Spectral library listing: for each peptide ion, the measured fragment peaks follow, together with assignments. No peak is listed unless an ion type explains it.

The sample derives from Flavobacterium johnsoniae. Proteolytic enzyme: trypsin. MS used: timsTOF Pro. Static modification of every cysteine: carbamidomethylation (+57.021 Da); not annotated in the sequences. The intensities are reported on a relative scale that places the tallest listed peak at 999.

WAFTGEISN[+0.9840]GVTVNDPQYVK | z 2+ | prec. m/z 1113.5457
230.125	11	a2
246.179	19	y2
488.249	10	internal PQYV
506.240	27	b4
634.349	86	y5
674.297	22	b6-H2O
692.300	17	b6
805.395	17	b7
852.415	15	y16-NH3++
863.421	68	y7
911.446	32	y17++
1063.550	23	y9
1104.547	11	precursor-H2O++
1105.032	14	precursor-NH3++
1162.609	14	y10
1219.631	17	y11
1421.694	51	y13
1592.726	16	b15
1968.975	42	y18
2226.075	999	precursor
Reliability: 0.95